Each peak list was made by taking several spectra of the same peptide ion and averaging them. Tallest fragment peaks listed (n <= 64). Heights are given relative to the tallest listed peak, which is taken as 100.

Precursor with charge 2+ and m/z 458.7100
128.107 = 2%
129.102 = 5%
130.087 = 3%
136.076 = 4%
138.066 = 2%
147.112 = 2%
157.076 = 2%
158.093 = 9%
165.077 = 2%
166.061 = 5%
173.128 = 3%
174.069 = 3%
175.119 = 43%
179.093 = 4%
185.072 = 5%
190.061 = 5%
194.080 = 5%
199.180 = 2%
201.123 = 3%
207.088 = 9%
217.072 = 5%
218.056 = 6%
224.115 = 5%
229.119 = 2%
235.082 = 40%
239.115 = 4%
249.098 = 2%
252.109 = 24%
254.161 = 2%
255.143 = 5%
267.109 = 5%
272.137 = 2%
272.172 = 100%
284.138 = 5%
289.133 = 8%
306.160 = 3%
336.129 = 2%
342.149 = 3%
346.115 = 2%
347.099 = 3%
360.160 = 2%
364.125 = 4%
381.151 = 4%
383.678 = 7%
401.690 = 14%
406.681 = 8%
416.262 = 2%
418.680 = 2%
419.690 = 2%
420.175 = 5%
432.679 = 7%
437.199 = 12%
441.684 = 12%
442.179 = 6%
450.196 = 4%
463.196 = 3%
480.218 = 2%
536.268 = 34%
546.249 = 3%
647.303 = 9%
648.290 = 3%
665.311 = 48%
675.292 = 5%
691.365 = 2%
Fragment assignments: y(1) +R (175.119) | y(2) +M (306.160) | y(3) +M (437.199) | y(4) +V (536.268) | y(5) +E (665.311) | y(6) 2+ +H (401.690) | b(2) +NH (252.109) | b(3) +E (381.151) | b(4) +V (480.218) | y(1)-NH3 (158.093) | y(2)-NH3 (289.133) | y(3)-NH3 (420.175) | y(5)-H2O (647.303) | y(5)-NH3 (648.290) | b(2)-NH3 (235.082) | b(3)-NH3 (364.125) | b(4)-NH3 (463.196) | a(2) (224.115) | p-NH3 2+ (450.196) | internal EV-CO (201.123) | internal EV (229.119) | internal HE-CO (239.115) | internal HE-H2O (249.098) | internal HE (267.109) | internal EVM-H2O (342.149) | internal EVM (360.160)
Possible sequences: {"NHEVMMR": "confident"}
Monoisotopic mass: 915.4055 Da; Matched intensity: 54%; From protein: Aconitate hydratase A (acnA, P25516); Residues: 712-718; Organism: Escherichia coli; Order taken from the database: none

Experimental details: Sample source (organism): Escherichia coli. Fragmentation: HCD.